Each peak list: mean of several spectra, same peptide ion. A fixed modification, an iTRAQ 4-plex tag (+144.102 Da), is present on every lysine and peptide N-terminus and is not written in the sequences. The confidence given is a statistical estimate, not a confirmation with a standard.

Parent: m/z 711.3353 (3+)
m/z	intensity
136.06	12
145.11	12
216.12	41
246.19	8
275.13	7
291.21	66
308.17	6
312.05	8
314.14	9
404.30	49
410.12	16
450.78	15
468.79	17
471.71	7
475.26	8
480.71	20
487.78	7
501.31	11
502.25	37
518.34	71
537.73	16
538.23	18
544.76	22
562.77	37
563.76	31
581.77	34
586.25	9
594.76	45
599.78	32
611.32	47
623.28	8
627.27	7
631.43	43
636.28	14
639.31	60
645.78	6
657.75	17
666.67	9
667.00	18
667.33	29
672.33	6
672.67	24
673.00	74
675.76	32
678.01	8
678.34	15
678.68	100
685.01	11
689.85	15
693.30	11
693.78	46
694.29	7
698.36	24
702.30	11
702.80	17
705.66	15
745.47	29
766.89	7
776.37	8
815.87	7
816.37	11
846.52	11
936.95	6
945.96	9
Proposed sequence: YGHHHS(ph)DNNTNLNIK, probability 99%
Matched intensity: 51%
Cleavages seen: 10 of 14
Fragment matches:
291.21 → y(1)
404.30 → y(2)
518.34 → y(3)
631.43 → y(4)
745.47 → y(5)
846.52 → y(6)
308.17 → b(1)
502.25 → b(3)
639.31 → b(4)
776.37 → b(5)
501.31 → y(3)-NH3
698.36 → y(11)-H3PO4^2
766.89 → y(12)-H3PO4^2
480.71 → b(7)-H3PO4^2
537.73 → b(8)-H3PO4^2
594.76 → b(9)-H3PO4^2
702.30 → b(11)-H3PO4^2
611.32 → a(4)
678.68 → precursor-H3PO4^3
705.66 → precursor-NH3^3
275.13 → int(HH)
145.11 → cleaved tag
538.23 → b(8)-H3PO4^2+i
702.80 → b(11)-H3PO4^2+i

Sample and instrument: Sample species: Plasmodium falciparum. Precursors were fragmented using HCD.